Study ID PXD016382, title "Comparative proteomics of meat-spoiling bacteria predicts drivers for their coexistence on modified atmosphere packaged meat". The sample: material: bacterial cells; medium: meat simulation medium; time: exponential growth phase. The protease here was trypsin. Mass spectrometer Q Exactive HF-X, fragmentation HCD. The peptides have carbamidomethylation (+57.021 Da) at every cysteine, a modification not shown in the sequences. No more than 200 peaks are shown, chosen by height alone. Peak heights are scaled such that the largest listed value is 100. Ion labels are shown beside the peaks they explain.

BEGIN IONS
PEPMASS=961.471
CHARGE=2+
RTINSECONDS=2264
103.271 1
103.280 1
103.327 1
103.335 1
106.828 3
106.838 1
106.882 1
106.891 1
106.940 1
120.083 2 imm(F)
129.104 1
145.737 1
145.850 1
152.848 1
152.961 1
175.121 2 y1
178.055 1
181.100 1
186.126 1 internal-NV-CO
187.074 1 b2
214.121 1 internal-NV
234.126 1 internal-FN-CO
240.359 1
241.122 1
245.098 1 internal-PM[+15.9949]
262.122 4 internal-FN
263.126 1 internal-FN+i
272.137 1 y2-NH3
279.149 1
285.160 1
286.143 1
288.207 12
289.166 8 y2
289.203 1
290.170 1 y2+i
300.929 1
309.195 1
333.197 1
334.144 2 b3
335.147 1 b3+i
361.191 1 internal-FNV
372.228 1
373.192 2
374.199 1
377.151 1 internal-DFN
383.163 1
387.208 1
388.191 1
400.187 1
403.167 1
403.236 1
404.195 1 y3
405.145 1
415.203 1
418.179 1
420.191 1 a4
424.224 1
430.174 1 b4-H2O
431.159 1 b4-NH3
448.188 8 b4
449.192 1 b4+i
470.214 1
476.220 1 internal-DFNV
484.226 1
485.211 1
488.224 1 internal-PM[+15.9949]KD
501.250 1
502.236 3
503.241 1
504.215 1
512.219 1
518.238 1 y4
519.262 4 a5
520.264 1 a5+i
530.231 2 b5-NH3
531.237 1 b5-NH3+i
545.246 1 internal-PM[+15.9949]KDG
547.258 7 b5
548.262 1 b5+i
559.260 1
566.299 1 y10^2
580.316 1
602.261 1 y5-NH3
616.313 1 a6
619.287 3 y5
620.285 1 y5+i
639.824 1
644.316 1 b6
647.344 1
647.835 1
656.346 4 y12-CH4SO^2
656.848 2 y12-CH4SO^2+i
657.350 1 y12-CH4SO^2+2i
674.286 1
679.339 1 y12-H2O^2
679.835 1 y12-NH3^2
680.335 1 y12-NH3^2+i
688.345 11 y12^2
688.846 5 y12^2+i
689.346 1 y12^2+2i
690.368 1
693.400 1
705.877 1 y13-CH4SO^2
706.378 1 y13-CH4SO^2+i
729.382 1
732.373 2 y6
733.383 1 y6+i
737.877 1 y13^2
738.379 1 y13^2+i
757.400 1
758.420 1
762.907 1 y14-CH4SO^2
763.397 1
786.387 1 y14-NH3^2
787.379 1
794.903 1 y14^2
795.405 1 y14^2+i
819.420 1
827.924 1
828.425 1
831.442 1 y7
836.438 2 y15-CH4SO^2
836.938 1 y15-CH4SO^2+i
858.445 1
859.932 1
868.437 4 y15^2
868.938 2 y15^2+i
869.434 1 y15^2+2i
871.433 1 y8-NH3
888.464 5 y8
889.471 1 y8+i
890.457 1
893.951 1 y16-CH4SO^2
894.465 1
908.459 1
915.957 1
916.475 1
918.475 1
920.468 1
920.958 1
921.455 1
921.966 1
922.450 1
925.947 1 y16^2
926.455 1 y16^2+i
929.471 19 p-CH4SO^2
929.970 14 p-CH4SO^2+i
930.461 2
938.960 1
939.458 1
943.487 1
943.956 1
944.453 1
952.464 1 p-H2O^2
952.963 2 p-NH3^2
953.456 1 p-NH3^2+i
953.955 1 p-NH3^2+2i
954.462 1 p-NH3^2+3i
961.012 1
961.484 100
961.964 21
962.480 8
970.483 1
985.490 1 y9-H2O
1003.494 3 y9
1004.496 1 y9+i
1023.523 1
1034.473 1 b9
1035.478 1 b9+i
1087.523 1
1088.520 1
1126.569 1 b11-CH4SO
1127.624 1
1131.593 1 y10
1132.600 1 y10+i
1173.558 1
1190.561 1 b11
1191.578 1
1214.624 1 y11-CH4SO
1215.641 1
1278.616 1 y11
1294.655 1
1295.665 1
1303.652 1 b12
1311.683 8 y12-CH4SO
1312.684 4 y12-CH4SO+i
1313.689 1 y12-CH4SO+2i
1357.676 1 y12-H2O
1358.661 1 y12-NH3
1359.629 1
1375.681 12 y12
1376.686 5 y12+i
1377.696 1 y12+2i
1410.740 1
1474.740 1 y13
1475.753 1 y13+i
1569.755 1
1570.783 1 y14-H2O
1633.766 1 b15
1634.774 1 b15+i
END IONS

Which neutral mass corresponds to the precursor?
Multiplying (m/z − 1.00728) by 2 gives a neutral mass of 1920.927 Da.

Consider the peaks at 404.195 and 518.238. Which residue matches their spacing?
For a gap of 114.043, the match is asparagine (N), with residue mass 114.043.

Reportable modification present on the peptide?
Yes. What should be reported: oxidation on M7.

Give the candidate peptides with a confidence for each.
ADFNVPM[+15.9949]KDGVITNDNR (99%)

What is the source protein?
Phosphoglycerate kinase (pgk, A0A5F0N648, Carnobacterium divergens), residues 20 to 36; number of other genes with the same peptide: 1.

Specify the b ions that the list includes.
b2, b3, b4, b5, b6, b9, b11, b12 and b15.

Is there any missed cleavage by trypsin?
1 skipped, after K8.

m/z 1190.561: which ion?
m/z 1190.561 corresponds to b11, i.e. the first 11 residues (ADFNVPMKDGV), charge 1+.